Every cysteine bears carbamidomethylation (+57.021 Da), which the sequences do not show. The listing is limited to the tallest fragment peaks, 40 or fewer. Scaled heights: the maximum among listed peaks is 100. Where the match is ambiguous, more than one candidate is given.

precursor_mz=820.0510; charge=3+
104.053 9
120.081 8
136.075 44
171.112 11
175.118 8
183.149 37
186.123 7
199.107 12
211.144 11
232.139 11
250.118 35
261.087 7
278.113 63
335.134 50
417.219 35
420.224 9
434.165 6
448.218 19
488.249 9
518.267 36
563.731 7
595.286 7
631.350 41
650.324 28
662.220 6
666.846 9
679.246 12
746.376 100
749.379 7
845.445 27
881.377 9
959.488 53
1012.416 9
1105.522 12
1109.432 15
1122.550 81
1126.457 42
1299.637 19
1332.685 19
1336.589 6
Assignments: 175.118 -> y_1 | 232.139 -> y_2 | 417.219 -> y_4 | 518.267 -> y_5 | 631.350 -> y_6 | 746.376 -> y_7 | 845.445 -> y_8 | 959.488 -> y_9 | 1122.550 -> y_10 | 1332.685 -> y_12 | 666.846 -> y_12++ | 278.113 -> b_2 | 335.134 -> b_3 | 448.218 -> b_4 | 595.286 -> b_5 | 881.377 -> b_8 | 1012.416 -> b_9 | 1126.457 -> b_10 | 1336.589 -> b_12 | 1105.522 -> y_10-NH3 | 261.087 -> b_2-NH3 | 1109.432 -> b_10-NH3 | 250.118 -> a_2 | 420.224 -> a_4 | 171.112 -> int. GI | 183.149 -> int. PI-CO | 211.144 -> int. PI | 434.165 -> int. FGND | 488.249 -> int. NPIY | 104.053 -> immonium M | 120.081 -> immonium F | 136.075 -> immonium Y
Possible sequences:
#1 NYGIFGNDMNPIYNVDLTGQGR | 0.99
PTMs: none; Chemical formula: C107H160N30O35S; Matched intensity: 89%; Backbone bonds with an ion: 16 of 21; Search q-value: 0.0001; Neutral mass: 2457.131 Da; Order taken from the database: N1-Y2, G6-D8, P11-I12, G19-Q20

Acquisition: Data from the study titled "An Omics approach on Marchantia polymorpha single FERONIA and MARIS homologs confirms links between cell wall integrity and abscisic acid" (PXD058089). The sample is from Marchantia polymorpha. Sample conditions: run type: fraction series; material: thallus with rhizoids; pooled conditions: Tak-1, Tak-2, Mpfer-1, Mpmri-1; extract: strong cation exchange fractionation; fraction: SCX fraction 7. Proteolysis was carried out with trypsin. Mass spectrometer: Q Exactive Plus. Fragmentation method: HCD.